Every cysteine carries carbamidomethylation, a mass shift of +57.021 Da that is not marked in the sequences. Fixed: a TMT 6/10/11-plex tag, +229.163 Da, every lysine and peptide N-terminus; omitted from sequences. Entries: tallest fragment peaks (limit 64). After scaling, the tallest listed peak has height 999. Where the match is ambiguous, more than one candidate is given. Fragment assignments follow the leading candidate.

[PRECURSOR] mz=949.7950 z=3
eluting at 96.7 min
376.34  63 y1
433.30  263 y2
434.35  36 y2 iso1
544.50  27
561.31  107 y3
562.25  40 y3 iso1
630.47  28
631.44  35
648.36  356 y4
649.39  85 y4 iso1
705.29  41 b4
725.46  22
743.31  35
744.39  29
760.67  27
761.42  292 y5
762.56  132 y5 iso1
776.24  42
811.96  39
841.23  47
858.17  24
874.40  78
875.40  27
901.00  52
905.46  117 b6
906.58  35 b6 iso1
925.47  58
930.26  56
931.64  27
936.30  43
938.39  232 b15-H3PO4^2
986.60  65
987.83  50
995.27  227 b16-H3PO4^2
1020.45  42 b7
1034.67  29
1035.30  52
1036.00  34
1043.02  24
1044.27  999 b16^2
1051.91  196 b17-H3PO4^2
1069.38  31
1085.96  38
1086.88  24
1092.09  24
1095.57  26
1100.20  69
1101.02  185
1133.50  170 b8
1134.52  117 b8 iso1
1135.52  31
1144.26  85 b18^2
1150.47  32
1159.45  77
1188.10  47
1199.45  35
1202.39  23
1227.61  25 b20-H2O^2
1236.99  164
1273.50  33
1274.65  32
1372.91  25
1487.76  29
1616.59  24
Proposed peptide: QLSFAEDIS[+79.9663]ADEDDQILSQGK (99%)
Modified residues: phosphorylation on S9; Calculated monoisotopic mass: 2846.3629 Da; Precursor mass error: +0.1 ppm; Bond coverage: 9 of 20; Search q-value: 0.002; Protein match: Ribosomal RNA processing protein 1 homolog B (RRP1B, Q14684); Taxon: Homo sapiens

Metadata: In terms of species, the sample is from Homo sapiens. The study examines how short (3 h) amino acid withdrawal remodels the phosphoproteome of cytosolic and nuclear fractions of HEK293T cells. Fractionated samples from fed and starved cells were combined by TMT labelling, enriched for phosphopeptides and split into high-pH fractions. Protein digestion was performed with trypsin. Fragmentation was carried out by CID, with Orbitrap Fusion Lumos as the instrument. Fragment tolerance: 0.5 m/z.